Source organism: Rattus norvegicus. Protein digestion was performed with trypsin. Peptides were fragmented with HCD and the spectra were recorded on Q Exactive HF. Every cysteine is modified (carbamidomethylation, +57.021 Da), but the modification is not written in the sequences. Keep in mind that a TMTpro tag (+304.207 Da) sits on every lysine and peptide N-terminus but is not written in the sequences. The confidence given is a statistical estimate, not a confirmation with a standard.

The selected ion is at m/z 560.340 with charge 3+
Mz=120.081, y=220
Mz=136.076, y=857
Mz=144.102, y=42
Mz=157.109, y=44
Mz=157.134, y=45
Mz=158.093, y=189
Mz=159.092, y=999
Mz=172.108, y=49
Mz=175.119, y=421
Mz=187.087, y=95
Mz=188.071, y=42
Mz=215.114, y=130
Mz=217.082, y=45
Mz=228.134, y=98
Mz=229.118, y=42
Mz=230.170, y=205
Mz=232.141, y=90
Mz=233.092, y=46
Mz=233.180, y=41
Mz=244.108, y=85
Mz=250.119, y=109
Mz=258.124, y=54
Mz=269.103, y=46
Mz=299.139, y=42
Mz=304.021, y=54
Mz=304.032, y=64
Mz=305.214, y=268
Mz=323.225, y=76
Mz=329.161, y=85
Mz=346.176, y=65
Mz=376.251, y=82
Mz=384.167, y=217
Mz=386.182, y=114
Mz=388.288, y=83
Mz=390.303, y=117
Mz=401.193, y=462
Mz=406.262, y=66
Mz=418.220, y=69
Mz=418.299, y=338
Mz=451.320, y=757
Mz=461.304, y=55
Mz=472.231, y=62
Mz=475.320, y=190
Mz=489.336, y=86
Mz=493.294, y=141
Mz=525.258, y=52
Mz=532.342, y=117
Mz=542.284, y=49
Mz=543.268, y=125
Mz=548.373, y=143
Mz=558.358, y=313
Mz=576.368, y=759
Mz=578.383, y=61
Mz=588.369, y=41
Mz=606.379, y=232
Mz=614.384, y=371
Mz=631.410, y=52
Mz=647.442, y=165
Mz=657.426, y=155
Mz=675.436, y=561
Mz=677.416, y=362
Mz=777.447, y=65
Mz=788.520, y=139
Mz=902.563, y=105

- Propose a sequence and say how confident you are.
  1. LGTVLNYYK	secure

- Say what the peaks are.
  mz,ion
451.320,y1
614.384,y2
777.447,y3
418.299,b1
475.320,b2
576.368,b3
675.436,b4
788.520,b5
902.563,b6
558.358,b3-H2O
657.426,b4-H2O
390.303,a1
548.373,a3
647.442,a4
228.134,int LN
136.076,imm Y
305.214,whole tag

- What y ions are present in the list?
  y1, y2 and y3.

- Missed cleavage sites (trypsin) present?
  No.

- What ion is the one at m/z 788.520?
  m/z 788.520 is assigned as b5, that is, the first 5 residues (LGTVL), charge 1+.

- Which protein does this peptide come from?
  Cytochrome P450 3A2 (Cyp3a2, P05183), residues 47 to 55.